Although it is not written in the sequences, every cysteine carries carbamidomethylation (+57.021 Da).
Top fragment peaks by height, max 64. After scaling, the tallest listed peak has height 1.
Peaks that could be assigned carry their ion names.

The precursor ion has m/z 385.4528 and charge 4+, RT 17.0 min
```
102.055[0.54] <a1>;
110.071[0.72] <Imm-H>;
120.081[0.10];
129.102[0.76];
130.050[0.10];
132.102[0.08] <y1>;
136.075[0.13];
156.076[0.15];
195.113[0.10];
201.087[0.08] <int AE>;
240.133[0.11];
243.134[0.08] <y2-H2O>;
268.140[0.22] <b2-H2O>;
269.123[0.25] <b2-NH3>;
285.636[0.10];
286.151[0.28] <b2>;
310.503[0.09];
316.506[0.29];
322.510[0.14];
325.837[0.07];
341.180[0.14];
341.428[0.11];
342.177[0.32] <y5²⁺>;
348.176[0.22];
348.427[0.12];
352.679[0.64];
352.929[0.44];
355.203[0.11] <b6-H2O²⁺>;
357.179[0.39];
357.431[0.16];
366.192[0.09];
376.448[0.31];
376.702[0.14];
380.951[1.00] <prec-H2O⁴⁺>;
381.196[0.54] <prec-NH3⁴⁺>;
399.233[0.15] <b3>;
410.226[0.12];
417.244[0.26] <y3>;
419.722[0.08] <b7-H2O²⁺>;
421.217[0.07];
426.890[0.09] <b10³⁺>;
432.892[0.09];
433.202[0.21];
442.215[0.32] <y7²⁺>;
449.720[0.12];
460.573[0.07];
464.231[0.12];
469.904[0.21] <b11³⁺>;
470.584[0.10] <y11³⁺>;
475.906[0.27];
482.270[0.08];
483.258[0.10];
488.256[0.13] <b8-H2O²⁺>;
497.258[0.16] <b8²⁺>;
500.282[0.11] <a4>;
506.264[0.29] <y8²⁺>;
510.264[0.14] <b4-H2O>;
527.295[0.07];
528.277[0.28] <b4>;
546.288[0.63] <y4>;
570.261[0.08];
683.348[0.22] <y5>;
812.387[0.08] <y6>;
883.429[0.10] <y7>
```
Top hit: ERLEKAEHEREL (0.99)
Modified residues: none | Chemical formula: C64H107N21O23 | Monoisotopic mass: 1537.7849 Da | Mass error: -1.8 ppm | Share of listed intensity explained: 55% | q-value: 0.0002 | Observed mass: 1537.782 Da | Order taken from the database: none

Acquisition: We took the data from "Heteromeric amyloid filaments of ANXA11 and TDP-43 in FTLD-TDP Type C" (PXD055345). This sample is of Homo sapiens origin. Experimental condition: material: prefrontal cortex, sarkosyl-insoluble filament extract; clinical group: FTLD-TDP type C; extract: sarkosyl-insoluble, chymotrypsin digest; fraction: 1. Protein digestion was performed with chymotrypsin. Setup: Q Exactive Plus, HCD.